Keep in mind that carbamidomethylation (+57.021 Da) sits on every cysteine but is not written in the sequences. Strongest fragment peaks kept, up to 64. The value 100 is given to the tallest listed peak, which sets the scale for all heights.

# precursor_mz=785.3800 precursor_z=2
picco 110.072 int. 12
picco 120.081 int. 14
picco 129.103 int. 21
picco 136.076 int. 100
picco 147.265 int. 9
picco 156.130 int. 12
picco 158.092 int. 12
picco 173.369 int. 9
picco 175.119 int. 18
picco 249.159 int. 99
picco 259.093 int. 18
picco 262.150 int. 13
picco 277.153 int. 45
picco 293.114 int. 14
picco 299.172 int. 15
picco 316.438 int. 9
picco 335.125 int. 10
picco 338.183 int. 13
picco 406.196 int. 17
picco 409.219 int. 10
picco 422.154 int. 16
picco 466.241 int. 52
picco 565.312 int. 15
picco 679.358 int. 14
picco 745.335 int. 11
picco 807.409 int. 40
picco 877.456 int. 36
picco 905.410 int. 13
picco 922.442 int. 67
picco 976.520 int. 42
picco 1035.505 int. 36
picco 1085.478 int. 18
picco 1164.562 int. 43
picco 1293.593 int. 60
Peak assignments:
136.076: imm. Y
249.159: a2
922.442: y8
1293.593: y11
466.241: y4
277.153: b2
1164.562: y10
807.409: y7
1035.505: y9
175.119: y1
259.093: int EE
406.196: b3
422.154: int YEE
565.312: y5
679.358: y6
120.081: imm. F
293.114: int YE
262.150: y2
905.410: y8-NH3
158.092: y1-NH3
745.335: b6-H2O
409.219: y3
Hits:
1) LYEEIDQNVGFSR | near certain
Elemental formula: C69H104N18O24; Theoretical neutral mass: 1568.7471 Da; Precursor error: -1.0 ppm; Bond coverage: 11 of 12; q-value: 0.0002; Species: Homo sapiens; Measured neutral mass: 1568.745 Da

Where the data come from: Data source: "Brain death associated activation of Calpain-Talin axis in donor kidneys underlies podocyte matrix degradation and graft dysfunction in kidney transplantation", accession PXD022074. Taxonomy: Homo sapiens. The sample: run type: fraction series; material: kidney cortex biopsy, pooled; fraction: gel slice 13. Digestion enzyme: trypsin. The spectra were recorded on Q Exactive HF.